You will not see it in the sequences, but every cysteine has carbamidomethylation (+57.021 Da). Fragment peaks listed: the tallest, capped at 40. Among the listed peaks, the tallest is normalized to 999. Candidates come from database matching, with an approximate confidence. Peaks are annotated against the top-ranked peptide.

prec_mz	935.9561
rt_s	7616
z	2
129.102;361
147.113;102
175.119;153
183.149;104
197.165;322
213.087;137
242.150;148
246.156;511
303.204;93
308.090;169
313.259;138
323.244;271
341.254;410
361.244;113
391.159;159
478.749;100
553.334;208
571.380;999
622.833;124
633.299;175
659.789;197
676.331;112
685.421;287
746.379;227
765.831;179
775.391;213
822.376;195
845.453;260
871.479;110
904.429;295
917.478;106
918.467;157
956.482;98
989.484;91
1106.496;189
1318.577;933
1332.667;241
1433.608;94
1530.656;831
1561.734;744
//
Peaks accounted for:
ion	m/z
y1	175.119
y2	246.156
y6	676.331
y7	775.391
y10	1106.496
y12	1318.577
y12^2	659.789
y13	1433.608
y14	1530.656
y14^2	765.831
y15^2	822.376
b3	341.254
b5	553.334
b3-H2O	323.244
b12-NH3^2	633.299
a3	313.259
int PD	213.087
Top candidate: KVIPDPDSEDVSEVDAR
Certainty: 99%
Alternative assignments: none close
Calculated monoisotopic mass: 1869.8956 Da | Precursor mass error: +1.1 ppm | Taxon: Danio rerio | Neutral mass: 1869.898 Da

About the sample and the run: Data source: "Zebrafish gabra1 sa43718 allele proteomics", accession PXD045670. Taxon: Danio rerio. Sample details: material: whole brain homogenate. The enzyme used for digestion was trypsin. These spectra were measured on Q Exactive.